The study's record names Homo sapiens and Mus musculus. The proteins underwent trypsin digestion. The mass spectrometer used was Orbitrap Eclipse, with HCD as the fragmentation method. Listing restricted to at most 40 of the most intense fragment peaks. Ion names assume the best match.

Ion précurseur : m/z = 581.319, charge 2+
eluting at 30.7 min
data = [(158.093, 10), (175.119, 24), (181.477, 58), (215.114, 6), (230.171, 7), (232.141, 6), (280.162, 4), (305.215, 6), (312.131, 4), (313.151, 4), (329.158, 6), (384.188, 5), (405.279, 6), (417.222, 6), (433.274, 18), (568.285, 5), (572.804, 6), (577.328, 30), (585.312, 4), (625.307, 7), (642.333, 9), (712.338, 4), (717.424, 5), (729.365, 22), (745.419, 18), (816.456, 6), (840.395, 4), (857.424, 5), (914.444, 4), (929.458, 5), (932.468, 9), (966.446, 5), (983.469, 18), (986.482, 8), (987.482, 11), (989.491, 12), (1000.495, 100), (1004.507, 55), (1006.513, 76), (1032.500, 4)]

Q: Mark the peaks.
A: 175.119 = y1 +R | 232.141 = y2 +G | 417.222 = y4 +AN | 585.312 = y6 +PA | 642.333 = y7 +G | 729.365 = y8 +S | 433.274 = b1 +(tmtpro)-Q | 577.328 = b3 +SG | 745.419 = b5 +PA | 816.456 = b6 +A | 158.093 = y1-NH3 | 215.114 = y2-NH3 | 329.158 = y3-NH3 | 568.285 = y6-NH3 | 625.307 = y7-NH3 | 712.338 = y8-NH3 | 405.279 = a1 | 717.424 = a5 | 572.804 = prec-NH3^2+ | 313.151 = int SGPA | 305.215 = whole tag

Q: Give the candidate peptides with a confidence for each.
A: (tmtpro)-QSGPAANGR - 0.99